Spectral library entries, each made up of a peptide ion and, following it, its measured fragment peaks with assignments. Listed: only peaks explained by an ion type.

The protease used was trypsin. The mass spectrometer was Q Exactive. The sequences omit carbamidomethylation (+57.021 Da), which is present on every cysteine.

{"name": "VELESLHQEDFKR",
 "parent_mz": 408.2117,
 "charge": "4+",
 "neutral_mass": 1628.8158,
 "mz": [120.081,175.119,201.124,215.139,225.124,229.118,243.135,251.151,258.109,266.125,303.214,338.182,450.283,510.197,565.311,694.353,804.403,805.390,822.412,959.472,1072.564,1159.587,1270.619,1288.628],
 "ab": [15,21,22,28,4,9,4,6,6,6,13,5,43,7,15,33,8,22,71,100,9,28,42,25],
 "annotation": ["imm. F","y1","a2","int(EL-CO)","int(EL-H2O)","b2","int(EL)","int(LH)","int(QE)","int(HQ)","y2","int(SLH)","y3","int(HQED)","y4","y5","y6-H2O","y6-NH3","y6","y7","y8","y9","y10-H2O","y10"]}
Reliability: firm, 99%

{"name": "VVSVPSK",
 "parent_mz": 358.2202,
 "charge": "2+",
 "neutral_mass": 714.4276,
 "mz": [129.102,130.086,147.112,157.096,159.112,169.097,171.149,185.092,187.107,199.143,216.134,234.144,313.186,331.196,430.264,517.296,616.366],
 "ab": [20,13,22,5,6,5,50,8,3,7,5,23,8,100,3,12,6],
 "annotation": ["y1-H2O","y1-NH3","y1","int(PS-CO)","int(VS-CO)","int(VS-H2O)","a2","int(PS)","int(VS)","b2","y2-H2O","y2","y3-H2O","y3","y4","y5","y6"]}
Reliability: firm, 99%

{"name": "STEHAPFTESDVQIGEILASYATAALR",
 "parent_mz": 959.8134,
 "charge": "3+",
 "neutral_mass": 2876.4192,
 "mz": [101.070,102.055,120.081,159.077,171.112,175.118,185.127,300.155,413.236,455.186,526.224,531.323,592.738,601.748,602.361,651.276,765.419,770.338,852.452,923.489,1036.582,1202.491,1301.543,1335.719,1429.607],
 "ab": [24,12,60,8,13,51,7,17,9,11,63,9,8,13,16,8,27,13,85,100,78,25,16,38,9],
 "annotation": ["imm. Q","imm. E","imm. F","int(AS)","int(IG)","y1","int(LA)","int(IGE)","int(IGEI)","b4","b5","y5","b11-H2O^2+","b11^2+","y6","b12^2+","y7","b7","y8","y9","y10","b11","b12","y13","b13"]}
Reliability: firm, 99%

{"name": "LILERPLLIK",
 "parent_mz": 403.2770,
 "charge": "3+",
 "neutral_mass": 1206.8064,
 "mz": [84.082,86.097,129.103,130.087,147.113,199.181,227.176,260.197,361.734,399.236,512.324,694.462,705.436,722.459,807.547,835.542,868.563,920.630,948.632,981.651,1094.731],
 "ab": [13,100,13,14,18,30,3,6,2,5,2,27,2,52,25,25,3,5,4,20,5],
 "annotation": ["imm. K-NH3","imm. L/I","y1-H2O","y1-NH3","y1","a2","b2","y2","b6^2+","int(LER)","int(ILER)","a6","b6-NH3","b6","a7","b7","y7","a8","b8","y8","y9"]}
Reliability: firm, 99%

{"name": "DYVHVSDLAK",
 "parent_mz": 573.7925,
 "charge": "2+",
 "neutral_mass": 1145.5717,
 "mz": [110.071,129.102,130.086,136.075,147.112,200.139,201.122,209.139,218.149,237.134,251.102,279.097,284.121,302.133,316.149,331.232,336.203,439.193,446.262,515.222,533.293,586.294,614.291,632.359,751.412,769.421,816.351],
 "ab": [96,49,43,20,46,4,8,22,25,39,100,24,3,4,8,11,2,21,3,23,22,4,8,24,3,58,22],
 "annotation": ["imm. H","y1-H2O","y1-NH3","imm. Y","y1","y2-H2O","y2-NH3","int(VH-CO)","y2","int(VH)","a2","b2","int(VSD-H2O)","int(VSD)","int(SDL)","y3","int(VHV)","int(HVSD)","y4","b4","y5","a5","b5","y6","y7-H2O","y7","b7"]}
Reliability: firm, 99%